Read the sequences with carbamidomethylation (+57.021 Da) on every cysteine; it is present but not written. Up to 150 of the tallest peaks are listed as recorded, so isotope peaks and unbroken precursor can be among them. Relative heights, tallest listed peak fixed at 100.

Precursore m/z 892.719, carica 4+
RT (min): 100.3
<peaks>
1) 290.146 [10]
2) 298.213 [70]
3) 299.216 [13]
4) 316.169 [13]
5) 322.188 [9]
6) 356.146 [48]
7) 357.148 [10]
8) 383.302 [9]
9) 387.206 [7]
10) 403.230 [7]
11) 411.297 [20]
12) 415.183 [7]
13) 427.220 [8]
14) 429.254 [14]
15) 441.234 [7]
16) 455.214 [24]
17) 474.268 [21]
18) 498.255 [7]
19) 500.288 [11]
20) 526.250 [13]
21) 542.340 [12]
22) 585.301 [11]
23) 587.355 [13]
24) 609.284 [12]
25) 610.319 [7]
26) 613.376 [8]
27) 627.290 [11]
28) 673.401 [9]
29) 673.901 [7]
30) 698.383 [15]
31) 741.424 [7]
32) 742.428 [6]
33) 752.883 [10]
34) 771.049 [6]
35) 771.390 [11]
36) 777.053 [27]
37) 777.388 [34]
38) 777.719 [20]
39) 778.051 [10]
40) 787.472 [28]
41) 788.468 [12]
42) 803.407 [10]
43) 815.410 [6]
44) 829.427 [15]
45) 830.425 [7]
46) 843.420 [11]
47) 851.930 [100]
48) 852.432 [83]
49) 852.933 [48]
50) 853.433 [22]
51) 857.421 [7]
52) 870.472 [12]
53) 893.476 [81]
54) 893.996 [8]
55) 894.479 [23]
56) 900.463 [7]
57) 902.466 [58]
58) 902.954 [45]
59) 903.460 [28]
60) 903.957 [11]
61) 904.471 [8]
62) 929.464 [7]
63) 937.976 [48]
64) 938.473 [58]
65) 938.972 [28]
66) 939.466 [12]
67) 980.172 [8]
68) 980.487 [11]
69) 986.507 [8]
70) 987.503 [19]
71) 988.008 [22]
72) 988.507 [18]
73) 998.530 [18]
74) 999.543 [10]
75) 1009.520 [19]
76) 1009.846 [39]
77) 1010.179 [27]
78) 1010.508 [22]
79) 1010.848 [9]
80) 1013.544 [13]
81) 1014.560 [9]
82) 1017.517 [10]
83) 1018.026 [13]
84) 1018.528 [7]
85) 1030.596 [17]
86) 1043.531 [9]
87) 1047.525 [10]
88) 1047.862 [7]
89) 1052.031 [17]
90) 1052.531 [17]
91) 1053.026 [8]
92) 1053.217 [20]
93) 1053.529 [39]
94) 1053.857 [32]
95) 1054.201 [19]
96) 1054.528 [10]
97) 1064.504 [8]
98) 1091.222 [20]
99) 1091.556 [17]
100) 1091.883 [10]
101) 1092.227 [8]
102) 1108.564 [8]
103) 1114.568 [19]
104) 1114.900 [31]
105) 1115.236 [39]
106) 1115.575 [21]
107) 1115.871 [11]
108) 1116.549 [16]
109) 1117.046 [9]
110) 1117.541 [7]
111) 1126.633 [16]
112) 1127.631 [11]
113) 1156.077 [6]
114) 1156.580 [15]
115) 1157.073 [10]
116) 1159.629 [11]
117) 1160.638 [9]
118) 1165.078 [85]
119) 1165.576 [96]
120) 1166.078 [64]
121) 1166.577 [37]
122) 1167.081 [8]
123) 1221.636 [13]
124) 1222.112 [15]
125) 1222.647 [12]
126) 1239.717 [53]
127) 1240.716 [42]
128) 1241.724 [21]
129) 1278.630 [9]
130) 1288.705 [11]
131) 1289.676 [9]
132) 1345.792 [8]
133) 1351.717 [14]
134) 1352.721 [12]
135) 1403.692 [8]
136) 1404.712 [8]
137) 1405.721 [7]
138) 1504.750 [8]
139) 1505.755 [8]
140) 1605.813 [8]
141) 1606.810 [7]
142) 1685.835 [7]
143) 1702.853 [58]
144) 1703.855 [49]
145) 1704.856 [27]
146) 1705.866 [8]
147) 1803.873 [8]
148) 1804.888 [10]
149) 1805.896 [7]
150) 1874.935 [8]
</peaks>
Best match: LLALMAQEQKLPEEVATPTTDEEKDSLIAIDR
Confidence: 99%
Modifications: none; Elemental formula: C154H259N39O55S; Monoisotopic mass: 3566.8389 Da; Intensity explained: 72%; Bond coverage: 26 of 31; From protein: DNA-directed RNA polymerase I subunit RPA1 (POLR1A, O95602); Residues whose order the peaks leave open: D21-E22, K24-D25, S26-L27, D31-R32
Matched peaks: 290.146 y2; 298.213 b3; 299.216 b3 M+1; 316.169 internal ALM; 356.146 internal PEE; 357.148 internal PEE M+1; 383.302 a4; 387.206 internal ALMA; 403.230 y3; 411.297 b4; 415.183 internal PTTD; 429.254 internal LALM; 455.214 internal PEEV; 474.268 y4; 526.250 internal PEEVA; 542.340 b5; 587.355 y5; 613.376 b6; 741.424 b7; 742.428 b7 M+1; 752.883 y13^2+; 777.053 y21^3+; 777.388 y21^3+ M+1; 777.719 y21^3+ M+2; 778.051 y21^3+ M+3; 787.472 y7; 788.468 y7 M+1; 803.407 y14^2+; 843.420 y15-NH3^2+; 851.930 y15^2+; 852.432 y15^2+ M+1; 852.933 y15^2+ M+2; 853.433 y15^2+ M+3; 870.472 b8; 902.466 y16^2+; 929.464 y17-NH3^2+; 937.976 y17^2+; 938.473 y17^2+ M+1; 938.972 y17^2+ M+2; 939.466 y17^2+ M+3; 987.503 y18^2+; 988.008 y18^2+ M+1; 988.507 y18^2+ M+2; 998.530 b9; 999.543 b9 M+1; 1009.520 y27^3+; 1009.846 y27^3+ M+1; 1010.179 y27^3+ M+2; 1010.508 y27^3+ M+3; 1030.596 y9; 1043.531 y19-NH3^2+; 1052.031 y19^2+; 1052.531 y19^2+ M+1; 1053.026 y19^2+ M+2; 1114.568 y30^3+; 1114.900 y30^3+ M+1; 1115.236 y30^3+ M+2; 1115.575 y30^3+ M+3; 1116.549 y20^2+; 1117.046 y20^2+ M+1; 1117.541 y20^2+ M+2; 1126.633 b10; 1127.631 b10 M+1; 1156.077 y21-H2O^2+; 1156.580 y21-NH3^2+; 1157.073 y21-NH3^2+ M+1; 1159.629 y10; 1160.638 y10 M+1; 1165.078 y21^2+; 1165.576 y21^2+ M+1; 1166.078 y21^2+ M+2; 1166.577 y21^2+ M+3; 1221.636 y22^2+; 1239.717 b11; 1240.716 b11 M+1; 1241.724 b11 M+2; 1403.692 y12; 1504.750 y13; 1505.755 y13 M+1; 1605.813 y14; 1606.810 y14 M+1; 1685.835 y15-NH3; 1702.853 y15; 1703.855 y15 M+1; 1704.856 y15 M+2; 1705.866 y15 M+3; 1803.873 y16; 1804.888 y16 M+1; 1805.896 y16 M+2; 1874.935 y17

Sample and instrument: Material from Homo sapiens was analysed. The sample: treatment: SP1 motif DNA; method: label-free; digestion: trypsin and LysC. Enzyme used for proteolysis: trypsin. Tandem mass spectra were obtained by HCD.